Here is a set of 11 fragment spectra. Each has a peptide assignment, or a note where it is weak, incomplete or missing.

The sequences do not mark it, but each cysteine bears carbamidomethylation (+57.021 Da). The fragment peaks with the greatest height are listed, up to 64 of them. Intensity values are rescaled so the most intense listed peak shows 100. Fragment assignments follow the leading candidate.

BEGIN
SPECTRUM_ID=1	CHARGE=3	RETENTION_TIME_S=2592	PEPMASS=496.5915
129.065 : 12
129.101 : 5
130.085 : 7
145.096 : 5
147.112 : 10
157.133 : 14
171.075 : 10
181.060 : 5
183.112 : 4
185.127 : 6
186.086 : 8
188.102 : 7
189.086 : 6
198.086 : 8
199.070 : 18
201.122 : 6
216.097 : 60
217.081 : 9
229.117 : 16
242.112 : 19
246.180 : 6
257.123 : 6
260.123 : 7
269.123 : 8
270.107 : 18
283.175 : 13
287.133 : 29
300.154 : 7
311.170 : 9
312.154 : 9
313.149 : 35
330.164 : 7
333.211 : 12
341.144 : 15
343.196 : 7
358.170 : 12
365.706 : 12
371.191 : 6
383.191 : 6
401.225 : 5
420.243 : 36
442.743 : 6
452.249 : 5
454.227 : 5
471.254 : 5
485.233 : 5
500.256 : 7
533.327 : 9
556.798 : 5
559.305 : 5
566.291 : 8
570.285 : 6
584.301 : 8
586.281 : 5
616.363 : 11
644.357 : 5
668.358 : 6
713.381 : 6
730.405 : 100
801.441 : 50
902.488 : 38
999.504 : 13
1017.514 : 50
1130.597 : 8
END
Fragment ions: 147.11 y1, 246.18 y2, 333.21 y3, 420.24 y4, 533.33 y5, 616.36 y6, 730.41 y7, 365.71 y7++, 801.44 y8, 401.23 y8++, 902.49 y9, 1017.51 y10, 1130.60 y11, 216.10 b2, 287.13 b3, 358.17 b4, 471.25 b5, 586.28 b6, 129.10 y1-H2O, 130.09 y1-NH3, 713.38 y7-NH3, 442.74 y9-H2O++, 999.50 y10-H2O, 500.26 y10-H2O++, 556.80 y11-H2O++, 198.09 b2-H2O, 199.07 b2-NH3, 269.12 b3-H2O, 270.11 b3-NH3, 341.14 b4-NH3, 454.23 b5-NH3, 188.10 a2, 157.13 AL-CO internal, 183.11 IS-H2O internal, 185.13 AL internal, 186.09 NA internal, 189.09 DT-CO internal, 201.12 IS internal, 217.08 DT internal, 229.12 LD internal, 257.12 NAA internal, 300.15 ALD internal, 311.17 NT[-18.0106]I internal, 312.15 LDT-H2O internal, 330.16 LDT internal, 371.19 AALD internal
Best hit: TNAALDTANT[-18.0106]ISSVK 0.90

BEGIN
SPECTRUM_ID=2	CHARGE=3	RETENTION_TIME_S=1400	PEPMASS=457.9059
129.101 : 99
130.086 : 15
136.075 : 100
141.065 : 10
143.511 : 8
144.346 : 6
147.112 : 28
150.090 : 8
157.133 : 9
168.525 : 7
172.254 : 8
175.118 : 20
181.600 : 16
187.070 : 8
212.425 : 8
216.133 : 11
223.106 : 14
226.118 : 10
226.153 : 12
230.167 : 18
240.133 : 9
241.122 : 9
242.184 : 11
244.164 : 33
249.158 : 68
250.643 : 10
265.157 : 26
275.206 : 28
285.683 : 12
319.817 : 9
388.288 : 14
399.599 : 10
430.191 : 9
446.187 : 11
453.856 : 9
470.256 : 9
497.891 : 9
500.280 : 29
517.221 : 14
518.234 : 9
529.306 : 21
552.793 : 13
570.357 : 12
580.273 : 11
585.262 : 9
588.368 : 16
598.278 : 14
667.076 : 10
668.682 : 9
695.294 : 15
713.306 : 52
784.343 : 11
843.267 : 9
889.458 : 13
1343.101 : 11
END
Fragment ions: 147.11 y1, 275.21 y2, 388.29 y3, 230.17 y4++, 588.37 y5, 889.46 y8, 552.79 y10++, 598.28 b6, 713.31 b7, 784.34 b8, 129.10 y1-H2O, 130.09 y1-NH3, 570.36 y5-H2O, 285.68 y5-H2O++, 580.27 b6-H2O, 695.29 b7-H2O, 141.07 a2, 240.13 a3, 430.19 KDDA internal, 446.19 SKDD internal
Best hit: [-18.0106]-EGVSKDDAEALKK 0.70; else something else 0.30

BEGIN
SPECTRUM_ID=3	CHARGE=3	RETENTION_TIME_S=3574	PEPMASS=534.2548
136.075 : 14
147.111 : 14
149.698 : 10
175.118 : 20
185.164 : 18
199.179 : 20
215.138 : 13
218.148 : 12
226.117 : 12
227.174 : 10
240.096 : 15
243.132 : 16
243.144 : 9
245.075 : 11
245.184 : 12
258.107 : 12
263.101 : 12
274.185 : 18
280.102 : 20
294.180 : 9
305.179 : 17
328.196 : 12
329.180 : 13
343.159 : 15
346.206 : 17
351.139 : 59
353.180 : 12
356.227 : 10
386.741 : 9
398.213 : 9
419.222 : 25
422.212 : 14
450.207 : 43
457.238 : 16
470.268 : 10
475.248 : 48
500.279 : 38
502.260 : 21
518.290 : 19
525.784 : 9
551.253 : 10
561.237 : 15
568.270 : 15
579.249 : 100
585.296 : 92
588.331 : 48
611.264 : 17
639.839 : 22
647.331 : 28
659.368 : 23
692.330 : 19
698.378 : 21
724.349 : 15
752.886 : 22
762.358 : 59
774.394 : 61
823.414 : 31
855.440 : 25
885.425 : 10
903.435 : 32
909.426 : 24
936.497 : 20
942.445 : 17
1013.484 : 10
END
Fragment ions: 147.11 y1, 305.18 y3, 419.22 y4, 518.29 y5, 647.33 y6, 762.36 y7, 909.43 y8, 280.10 b2, 351.14 b3, 450.21 b4, 579.25 b5, 692.33 b6, 500.28 y5-H2O, 561.24 b5-H2O, 422.21 a4, 551.25 a5, 343.16 EVN internal
Best hit: [+27.9949]-HNAVEIFDEVNTGK 0.90

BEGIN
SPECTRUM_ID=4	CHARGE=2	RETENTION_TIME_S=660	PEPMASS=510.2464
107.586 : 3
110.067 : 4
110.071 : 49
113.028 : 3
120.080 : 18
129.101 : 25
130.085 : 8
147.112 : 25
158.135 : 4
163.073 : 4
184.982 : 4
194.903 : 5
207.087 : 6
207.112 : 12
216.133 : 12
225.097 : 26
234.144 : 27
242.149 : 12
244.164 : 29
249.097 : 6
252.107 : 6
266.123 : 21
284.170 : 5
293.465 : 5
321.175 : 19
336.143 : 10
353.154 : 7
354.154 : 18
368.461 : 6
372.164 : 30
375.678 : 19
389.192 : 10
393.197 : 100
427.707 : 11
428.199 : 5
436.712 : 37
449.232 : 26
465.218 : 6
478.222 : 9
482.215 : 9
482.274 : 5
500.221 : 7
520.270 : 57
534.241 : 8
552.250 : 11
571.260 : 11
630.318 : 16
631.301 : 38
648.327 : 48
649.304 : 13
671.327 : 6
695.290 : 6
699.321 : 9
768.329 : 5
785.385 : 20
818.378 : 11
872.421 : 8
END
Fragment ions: 147.11 y1, 234.14 y2, 321.18 y3, 449.23 y5, 520.27 y6, 648.33 y7, 785.39 y8, 393.20 y8++, 872.42 y9, 436.71 y9++, 372.16 b3, 500.22 b4, 571.26 b5, 699.32 b7, 129.10 y1-H2O, 130.09 y1-NH3, 216.13 y2-H2O, 630.32 y7-H2O, 631.30 y7-NH3, 427.71 y9-H2O++, 428.20 y9-NH3++, 354.15 b3-H2O, 482.22 b4-H2O, 207.11 a2, 671.33 a7, 207.09 SH-H2O internal, 225.10 SH internal, 266.12 HQ internal, 353.15 SHQ internal, 110.07 H immonium, 120.08 F immonium
Best hit: FSHQAGASSK 0.99

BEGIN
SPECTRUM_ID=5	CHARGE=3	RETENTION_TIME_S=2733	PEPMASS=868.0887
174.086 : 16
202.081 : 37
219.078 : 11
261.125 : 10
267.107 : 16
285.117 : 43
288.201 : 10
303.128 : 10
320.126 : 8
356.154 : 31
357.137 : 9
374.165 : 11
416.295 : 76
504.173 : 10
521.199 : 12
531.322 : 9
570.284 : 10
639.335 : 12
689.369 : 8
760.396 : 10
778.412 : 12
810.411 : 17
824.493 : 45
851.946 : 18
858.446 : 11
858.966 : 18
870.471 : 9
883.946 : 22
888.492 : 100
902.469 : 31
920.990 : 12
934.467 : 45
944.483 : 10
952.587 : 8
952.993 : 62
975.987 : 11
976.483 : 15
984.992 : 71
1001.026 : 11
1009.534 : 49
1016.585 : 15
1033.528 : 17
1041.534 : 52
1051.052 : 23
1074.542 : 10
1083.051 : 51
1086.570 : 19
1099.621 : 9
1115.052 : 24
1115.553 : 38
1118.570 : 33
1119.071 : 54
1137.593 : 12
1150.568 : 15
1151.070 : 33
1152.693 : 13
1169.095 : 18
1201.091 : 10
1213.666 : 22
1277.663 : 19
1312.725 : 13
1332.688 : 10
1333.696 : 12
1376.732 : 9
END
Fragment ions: 416.30 y3, 531.32 y4, 1277.66 y10, 639.34 y10++, 1376.73 y11, 810.41 y13++, 883.95 y14++, 934.47 y15++, 984.99 y16++, 1041.53 y17++, 1115.05 y18++, 1150.57 y19++, 1201.09 y20++, 202.08 b2, 303.13 b3, 374.17 b4, 521.20 b5, 975.99 y16-H2O++, 976.48 y16-NH3++, 1083.05 y18-CH4SO++, 1118.57 y19-CH4SO++, 1169.10 y20-CH4SO++, 285.12 b3-H2O, 356.15 b4-H2O, 357.14 b4-NH3, 504.17 b5-NH3, 570.28 b6-CH4SO, 174.09 a2, 320.13 TAM[+15.9949] internal, 1115.55 y18++ isotope, 1119.07 y19-CH4SO++ isotope, 1151.07 y19++ isotope
Best hit: NSTAM[+15.9949]LTTFNEVNM[+31.9898]KPIMDLRK 0.50; else NSTAM[+15.9949]LTTFNEVNMKPIM[+31.9898]DLRK 0.40; else something else 0.10
These differ only in where the modification sits.

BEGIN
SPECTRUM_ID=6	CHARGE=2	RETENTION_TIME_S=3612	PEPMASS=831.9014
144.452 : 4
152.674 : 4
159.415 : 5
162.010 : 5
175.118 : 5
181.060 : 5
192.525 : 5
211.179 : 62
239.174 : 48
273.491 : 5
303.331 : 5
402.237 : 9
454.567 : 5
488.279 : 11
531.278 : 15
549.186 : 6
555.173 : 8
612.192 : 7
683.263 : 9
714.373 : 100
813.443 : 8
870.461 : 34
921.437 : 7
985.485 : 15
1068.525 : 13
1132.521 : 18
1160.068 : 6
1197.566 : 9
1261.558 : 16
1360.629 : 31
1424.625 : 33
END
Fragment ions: 175.12 y1, 488.28 y4, 714.37 y6, 813.44 y7, 870.46 y8, 985.49 y9, 1132.52 y10, 1261.56 y11, 1424.63 y12, 239.17 b2, 402.24 b3, 531.28 b4, 1068.53 y10-CH4SO, 1197.57 y11-CH4SO, 1360.63 y12-CH4SO, 211.18 a2, 555.17 YEM[+15.9949]D internal
Best hit: [+26.0157]-VLYEM[+15.9949]DGVPEELAR 0.85; else something else 0.15

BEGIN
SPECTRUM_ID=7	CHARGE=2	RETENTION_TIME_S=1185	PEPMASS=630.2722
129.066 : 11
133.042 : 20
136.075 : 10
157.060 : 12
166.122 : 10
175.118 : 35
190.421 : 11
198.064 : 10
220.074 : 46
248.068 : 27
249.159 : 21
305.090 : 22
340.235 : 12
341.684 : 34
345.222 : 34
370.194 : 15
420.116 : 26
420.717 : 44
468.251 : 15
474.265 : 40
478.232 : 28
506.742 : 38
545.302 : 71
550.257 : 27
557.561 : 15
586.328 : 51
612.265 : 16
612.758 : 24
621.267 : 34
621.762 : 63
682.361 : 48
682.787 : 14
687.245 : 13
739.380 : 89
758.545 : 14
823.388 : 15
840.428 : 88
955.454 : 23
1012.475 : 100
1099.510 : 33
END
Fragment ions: 175.12 y1, 345.22 y3, 474.27 y4, 545.30 y5, 682.36 y6, 341.68 y6++, 739.38 y7, 370.19 y7++, 840.43 y8, 420.72 y8++, 955.45 y9, 478.23 y9++, 1012.48 y10, 506.74 y10++, 1099.51 y11, 550.26 y11++, 248.07 b2, 305.09 b3, 420.12 b4, 133.04 a1, 220.07 a2, 621.27 p-H2O++, 621.76 p-NH3++
Best hit: CSGDTGHAEAVR 0.99

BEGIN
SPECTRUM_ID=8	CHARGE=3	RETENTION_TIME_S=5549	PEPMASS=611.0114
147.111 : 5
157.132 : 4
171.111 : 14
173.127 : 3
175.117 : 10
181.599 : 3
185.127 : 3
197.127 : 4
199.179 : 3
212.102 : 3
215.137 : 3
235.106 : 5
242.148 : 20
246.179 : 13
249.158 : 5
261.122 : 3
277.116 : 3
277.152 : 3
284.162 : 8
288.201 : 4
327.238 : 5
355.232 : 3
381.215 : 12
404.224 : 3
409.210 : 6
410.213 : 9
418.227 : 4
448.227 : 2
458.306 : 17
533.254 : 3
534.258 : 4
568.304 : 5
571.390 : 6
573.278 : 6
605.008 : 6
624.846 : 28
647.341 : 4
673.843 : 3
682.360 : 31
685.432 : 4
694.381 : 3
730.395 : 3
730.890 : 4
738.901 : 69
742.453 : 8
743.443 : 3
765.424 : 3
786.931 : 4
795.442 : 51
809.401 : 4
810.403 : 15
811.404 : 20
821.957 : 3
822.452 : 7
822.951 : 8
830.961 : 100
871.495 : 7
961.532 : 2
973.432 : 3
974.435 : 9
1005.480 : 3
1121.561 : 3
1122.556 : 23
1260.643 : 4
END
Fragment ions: 175.12 y1, 288.20 y2, 458.31 y4, 571.39 y5, 685.43 y6, 742.45 y7, 871.50 y8, 568.30 y10++, 624.85 y11++, 682.36 y12++, 738.90 y13++, 795.44 y14++, 830.96 y15++, 171.11 b2, 242.15 b3, 355.23 b4, 1260.64 b12, 673.84 y12-NH3++, 730.40 y13-NH3++, 786.93 y14-NH3++, 821.96 y15-H2O++, 822.45 y15-NH3++, 327.24 a4, 605.01 p-H2O+++, 157.13 LA-CO internal, 185.13 LA internal, 730.89 y13-NH3++ isotope, 822.95 y15-NH3++ isotope
Best hit: GLALLDLIEEGNLGLIR + a sodium ion in place of a proton (+21.982 Da) (site open) 0.90

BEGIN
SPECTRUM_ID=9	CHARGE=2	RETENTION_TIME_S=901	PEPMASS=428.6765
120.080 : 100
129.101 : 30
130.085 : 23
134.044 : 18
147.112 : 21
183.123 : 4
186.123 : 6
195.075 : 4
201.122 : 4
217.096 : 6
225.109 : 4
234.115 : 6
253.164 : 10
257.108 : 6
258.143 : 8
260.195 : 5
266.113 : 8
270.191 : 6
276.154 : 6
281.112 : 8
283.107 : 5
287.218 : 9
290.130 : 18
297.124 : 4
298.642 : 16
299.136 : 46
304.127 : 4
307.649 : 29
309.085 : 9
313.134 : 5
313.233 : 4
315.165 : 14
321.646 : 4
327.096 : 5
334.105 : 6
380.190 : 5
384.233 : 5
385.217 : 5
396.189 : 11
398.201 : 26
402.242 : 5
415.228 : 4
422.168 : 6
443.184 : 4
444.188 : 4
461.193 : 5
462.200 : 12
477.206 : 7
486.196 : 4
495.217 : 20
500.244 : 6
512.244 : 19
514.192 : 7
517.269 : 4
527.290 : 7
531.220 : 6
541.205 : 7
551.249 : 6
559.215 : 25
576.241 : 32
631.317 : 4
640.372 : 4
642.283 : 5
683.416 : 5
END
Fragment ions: 134.04 y1, 281.11 y2, 186.12 b2, 315.17 b3, 462.20 b4, 576.24 b5, 398.20 b4-CH4SO, 444.19 b4-H2O, 512.24 b5-CH4SO, 559.22 b5-NH3, 334.11 GEM[+15.9949] internal, 120.08 F immonium
Best hit: KGEM[+15.9949]NFD 0.98

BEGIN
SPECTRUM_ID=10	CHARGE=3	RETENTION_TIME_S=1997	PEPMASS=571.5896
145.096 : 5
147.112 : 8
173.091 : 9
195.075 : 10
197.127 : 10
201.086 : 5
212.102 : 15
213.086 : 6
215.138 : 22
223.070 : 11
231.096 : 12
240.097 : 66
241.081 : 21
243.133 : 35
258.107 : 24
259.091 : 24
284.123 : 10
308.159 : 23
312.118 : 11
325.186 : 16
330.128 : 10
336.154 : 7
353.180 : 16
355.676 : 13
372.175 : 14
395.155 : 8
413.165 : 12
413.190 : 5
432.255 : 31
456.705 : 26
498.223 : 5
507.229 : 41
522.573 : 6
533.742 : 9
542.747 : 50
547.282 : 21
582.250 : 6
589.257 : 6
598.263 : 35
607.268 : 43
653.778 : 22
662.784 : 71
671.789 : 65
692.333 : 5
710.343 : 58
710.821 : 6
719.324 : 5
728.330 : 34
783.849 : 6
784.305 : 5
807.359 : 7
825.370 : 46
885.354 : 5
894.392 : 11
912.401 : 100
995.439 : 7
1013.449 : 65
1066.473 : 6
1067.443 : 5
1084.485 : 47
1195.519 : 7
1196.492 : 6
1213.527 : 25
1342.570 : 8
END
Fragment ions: 147.11 y1, 432.26 y3, 547.28 y4, 710.34 y5, 355.68 y5++, 825.37 y6, 413.19 y6++, 912.40 y7, 456.71 y7++, 1013.45 y8, 507.23 y8++, 1084.49 y9, 542.75 y9++, 1213.53 y10, 607.27 y10++, 1342.57 y11, 671.79 y11++, 728.33 y12++, 258.11 b2, 692.33 y5-H2O, 807.36 y6-H2O, 894.39 y7-H2O, 995.44 y8-H2O, 498.22 y8-H2O++, 1066.47 y9-H2O, 533.74 y9-H2O++, 1195.52 y10-H2O, 1196.49 y10-NH3, 598.26 y10-H2O++, 662.78 y11-H2O++, 783.85 y13-NH3++, 240.10 b2-H2O, 241.08 b2-NH3, 353.18 b3-H2O, 145.10 AT-CO internal, 173.09 AT internal, 201.09 EA internal, 215.14 IE-CO internal, 231.10 EE-CO internal, 243.13 IE internal, 259.09 EE internal, 312.12 EEA-H2O internal, 330.13 EEA internal, 372.18 IEE internal
Best hit: Q[+0.9840]QIEEATSDYDREK 0.90; else QQ[+0.9840]IEEATSDYDREK 0.10
These differ only in where the modification sits.

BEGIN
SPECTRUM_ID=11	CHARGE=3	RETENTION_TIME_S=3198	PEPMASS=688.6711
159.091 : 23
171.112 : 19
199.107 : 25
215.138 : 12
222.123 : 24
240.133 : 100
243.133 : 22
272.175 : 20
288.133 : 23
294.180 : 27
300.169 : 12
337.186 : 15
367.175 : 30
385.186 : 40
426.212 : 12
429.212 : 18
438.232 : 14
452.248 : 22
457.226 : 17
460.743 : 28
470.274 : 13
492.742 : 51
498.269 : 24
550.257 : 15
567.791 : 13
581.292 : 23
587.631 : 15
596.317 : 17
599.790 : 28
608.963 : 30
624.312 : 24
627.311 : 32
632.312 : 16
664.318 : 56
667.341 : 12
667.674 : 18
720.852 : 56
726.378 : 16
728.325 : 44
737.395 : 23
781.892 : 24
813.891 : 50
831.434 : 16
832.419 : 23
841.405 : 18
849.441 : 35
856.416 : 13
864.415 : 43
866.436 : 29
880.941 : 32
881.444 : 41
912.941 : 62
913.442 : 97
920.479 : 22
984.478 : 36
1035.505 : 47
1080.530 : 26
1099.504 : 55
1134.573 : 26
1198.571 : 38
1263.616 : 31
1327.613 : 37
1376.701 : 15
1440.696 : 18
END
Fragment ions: 294.18 y2, 452.25 y4, 581.29 y5, 728.33 y6, 856.42 y7, 913.44 y8, 457.23 y8++, 984.48 y9, 492.74 y9++, 1099.50 y10, 550.26 y10++, 1198.57 y11, 599.79 y11++, 1327.61 y12, 1440.70 y13, 720.85 y13++, 813.89 y14++, 864.42 y15++, 912.94 y16++, 608.96 y16+++, 240.13 b2, 337.19 b3, 438.23 b4, 624.31 b5, 737.40 b6, 866.44 b7, 1080.53 b9, 849.44 y8-CH4SO, 920.48 y9-CH4SO, 460.74 y9-CH4SO++, 1035.51 y10-CH4SO, 1134.57 y11-CH4SO, 567.79 y11-CH4SO++, 1263.62 y12-CH4SO, 1376.70 y13-CH4SO, 781.89 y14-CH4SO++, 832.42 y15-CH4SO++, 880.94 y16-CH4SO++, 222.12 b2-H2O, 596.32 a5, 667.34 p-CH4SO+++, 171.11 PT-CO internal, 199.11 PT internal, 215.14 LE-CO internal, 243.13 LE internal, 272.18 WL-CO internal, 288.13 TW internal, 300.17 WL internal, 367.18 PTW-H2O internal, 385.19 PTW internal, 429.21 WLE internal, 498.27 PTWL internal, 627.31 PTWLE internal, 726.38 PTWLEV internal, 159.09 W immonium, 667.67 p-CH4SO+++ isotope, 881.44 y16-CH4SO++ isotope
Best hit: [-18.0106]-EKPTWLEVDAGKM[+15.9949]EGTFK 0.65; else something else 0.35

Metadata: Peptides were produced with trypsin as the protease. Recorded with HCD fragmentation (instrument: Orbitrap Fusion Lumos).